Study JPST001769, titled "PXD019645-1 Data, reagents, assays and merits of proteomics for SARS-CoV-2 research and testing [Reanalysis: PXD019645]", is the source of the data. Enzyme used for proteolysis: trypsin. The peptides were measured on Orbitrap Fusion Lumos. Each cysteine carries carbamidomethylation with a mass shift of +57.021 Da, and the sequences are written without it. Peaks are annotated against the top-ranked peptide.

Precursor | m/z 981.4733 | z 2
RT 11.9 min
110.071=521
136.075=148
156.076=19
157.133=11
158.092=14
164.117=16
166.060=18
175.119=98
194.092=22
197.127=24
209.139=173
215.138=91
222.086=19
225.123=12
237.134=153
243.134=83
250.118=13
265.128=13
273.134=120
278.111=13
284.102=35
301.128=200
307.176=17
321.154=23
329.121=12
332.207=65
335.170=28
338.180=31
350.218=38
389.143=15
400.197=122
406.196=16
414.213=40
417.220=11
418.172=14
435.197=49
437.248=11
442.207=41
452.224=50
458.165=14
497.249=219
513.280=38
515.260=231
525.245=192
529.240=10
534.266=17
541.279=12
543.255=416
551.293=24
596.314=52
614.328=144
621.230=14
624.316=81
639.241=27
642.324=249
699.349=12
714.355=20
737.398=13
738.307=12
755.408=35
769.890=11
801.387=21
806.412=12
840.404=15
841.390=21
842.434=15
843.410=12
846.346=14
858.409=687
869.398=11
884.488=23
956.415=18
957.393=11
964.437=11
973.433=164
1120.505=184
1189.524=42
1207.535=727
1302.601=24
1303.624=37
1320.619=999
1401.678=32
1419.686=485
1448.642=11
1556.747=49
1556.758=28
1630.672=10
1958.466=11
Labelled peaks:
- 1320.619: y11
- 1207.535: y10
- 858.409: y7
- 110.071: H immonium
- 1419.686: y12
- 543.255: b4
- 642.324: b5
- 515.260: a4
- 301.128: internal YH
- 525.245: b4-H2O
- 1120.505: y9
- 209.139: internal HV-CO
- 973.433: y8
- 237.134: internal HV
- 136.075: Y immonium
- 614.328: a5
- 400.197: internal YHV
- 273.134: internal YH-CO
- 175.119: y1
- 215.138: a2
- 243.134: b2
- 624.316: b5-H2O
- 452.224: y3
- 1556.747: y13
- 435.197: y3-NH3
- 1189.524: y10-H2O
- 414.213: internal LYH
- 350.218: internal HVI
- 513.280: internal LYHV
- 755.408: b6
- 1401.678: y12-H2O
- 338.180: y2
- 551.293: y4
- 1302.601: y11-H2O
- 321.154: y2-NH3
- 801.387: y6
- 841.390: y7-NH3
- 714.355: y5
- 956.415: y8-NH3
- 534.266: y4-NH3
- 406.196: b3
- 842.434: b7
- 840.404: y7-H2O
- 158.092: y1-NH3
- 250.118: internal NY-CO
- 737.398: b6-H2O
- 278.111: internal NY
- 225.123: b2-H2O
- 437.248: internal HVIS
First choice: ELYHVISFDGSYVNYR
Confidence: 99%
PTMs: none
Chemical formula: C91H128N22O27
Calculated mass: 1960.9319 Da
Bonds covered: 14 of 15
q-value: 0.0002
Measured neutral mass: 1960.932 Da
Order taken from the database: E1-L2